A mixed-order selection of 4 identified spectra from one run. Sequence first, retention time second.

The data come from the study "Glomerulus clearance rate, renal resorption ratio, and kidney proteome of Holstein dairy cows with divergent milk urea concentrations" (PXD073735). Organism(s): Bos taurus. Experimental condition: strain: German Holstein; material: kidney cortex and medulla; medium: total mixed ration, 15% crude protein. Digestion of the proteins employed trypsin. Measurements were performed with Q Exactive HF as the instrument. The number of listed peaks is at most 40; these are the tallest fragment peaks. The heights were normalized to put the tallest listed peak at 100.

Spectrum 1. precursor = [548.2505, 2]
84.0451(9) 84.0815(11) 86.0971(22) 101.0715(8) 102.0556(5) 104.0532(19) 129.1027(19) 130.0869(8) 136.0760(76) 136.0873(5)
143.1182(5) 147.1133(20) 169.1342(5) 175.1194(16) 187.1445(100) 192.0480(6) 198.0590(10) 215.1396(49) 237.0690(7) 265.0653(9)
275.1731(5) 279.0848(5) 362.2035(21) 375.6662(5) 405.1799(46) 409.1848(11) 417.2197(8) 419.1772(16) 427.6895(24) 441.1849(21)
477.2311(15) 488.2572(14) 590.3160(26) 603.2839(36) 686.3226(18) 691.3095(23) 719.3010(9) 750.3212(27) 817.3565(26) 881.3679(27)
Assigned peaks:
imm. Q-NH3	84.0451
imm. L/I	86.0971
imm. Q	101.0715
imm. M	104.0532
y1	175.1194
a2	187.1445
b2	215.1396
MM[Oxidation] internal	279.0848
y6++	375.6662
y7-CH4SO++	409.1848
y3	417.2197
y7++	441.1849
y4	488.2572
y5	603.2839
y6-CH4SO	686.3226
y6	750.3212
y7	881.3679
Best match: TLMM[Oxidation]DANQR (high, 99%)
RT (min): 26.0

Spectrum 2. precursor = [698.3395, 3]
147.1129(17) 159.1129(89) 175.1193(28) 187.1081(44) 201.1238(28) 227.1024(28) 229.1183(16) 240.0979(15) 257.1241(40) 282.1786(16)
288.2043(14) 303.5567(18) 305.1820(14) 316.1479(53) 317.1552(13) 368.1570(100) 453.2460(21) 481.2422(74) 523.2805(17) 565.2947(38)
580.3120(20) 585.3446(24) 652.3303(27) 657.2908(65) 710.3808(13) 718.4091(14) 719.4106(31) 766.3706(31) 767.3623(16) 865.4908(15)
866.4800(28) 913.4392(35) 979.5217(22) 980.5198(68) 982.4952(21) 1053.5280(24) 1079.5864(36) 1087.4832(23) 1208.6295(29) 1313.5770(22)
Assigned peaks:
y1	147.1129
VS-CO internal	159.1129
VS internal	187.1081
SL internal	201.1238
PE internal	227.1024
b3	240.0979
GAQ internal	257.1241
y3	305.1820
b4	368.1570
a5	453.2460
b5	481.2422
y5	565.2947
b6	580.3120
y6	652.3303
y11++	657.2908
y7	766.3706
y8	913.4392
y18-H2O++	982.4952
y9	1087.4832
y11	1313.5770
Best match: [Gln->pyro-Glu]-QGAQIVSLPEC[Propionamide]FNSPYGTK (high, 99%)
RT (min): 77.4

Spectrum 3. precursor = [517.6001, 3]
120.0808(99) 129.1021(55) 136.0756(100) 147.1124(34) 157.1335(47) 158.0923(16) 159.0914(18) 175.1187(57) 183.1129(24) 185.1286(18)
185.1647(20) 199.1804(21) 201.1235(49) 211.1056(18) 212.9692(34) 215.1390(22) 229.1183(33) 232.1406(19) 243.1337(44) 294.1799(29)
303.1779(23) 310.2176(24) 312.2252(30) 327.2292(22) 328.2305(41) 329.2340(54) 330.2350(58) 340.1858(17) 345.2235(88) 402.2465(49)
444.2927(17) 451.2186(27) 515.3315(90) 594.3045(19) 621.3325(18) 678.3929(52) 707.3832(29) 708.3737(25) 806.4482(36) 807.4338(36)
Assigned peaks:
imm. F	120.0808
imm. Y	136.0756
y1-NH3	158.0923
y1	175.1187
b3	340.1858
y3	402.2465
b4-H2O	451.2186
y4	515.3315
y5	678.3929
y6	806.4482
Best match: EPLEFEQYLNLR (high, 99%)
RT (min): 83.0

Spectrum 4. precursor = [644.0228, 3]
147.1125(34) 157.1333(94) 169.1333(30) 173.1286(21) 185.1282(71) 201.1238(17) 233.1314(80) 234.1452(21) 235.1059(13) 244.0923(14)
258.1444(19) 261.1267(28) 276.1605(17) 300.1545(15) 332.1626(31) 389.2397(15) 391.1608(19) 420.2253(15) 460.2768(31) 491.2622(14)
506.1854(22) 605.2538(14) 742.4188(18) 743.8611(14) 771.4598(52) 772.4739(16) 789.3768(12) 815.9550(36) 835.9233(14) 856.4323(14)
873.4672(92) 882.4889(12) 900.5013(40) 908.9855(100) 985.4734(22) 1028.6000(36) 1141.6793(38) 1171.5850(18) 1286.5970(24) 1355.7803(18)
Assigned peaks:
y1	147.1125
a2	157.1333
b2	185.1282
QD internal	244.0923
y2-H2O	258.1444
b3	300.1545
y3	389.2397
DFQ internal	391.1608
y4	460.2768
DFQD internal	506.1854
y13++	742.4188
y7	771.4598
b7	789.3768
y14++	815.9550
y15++	873.4672
y8-H2O	882.4889
y8	900.5013
y16++	908.9855
y9	1028.6000
y10	1141.6793
y12	1355.7803
Best match: IADFQDVLKEPTIALEK (high, 99%)
Probable second peptide in the scan: M[Oxidation]IALSIDSVEDHLAWSK [z=3] - y2 234.1452, b2 261.1267, b3 332.1626, y3 420.2253, y4 491.2622, y7 856.4323, y8 985.4734, y11 1286.5970
RT (min): 84.2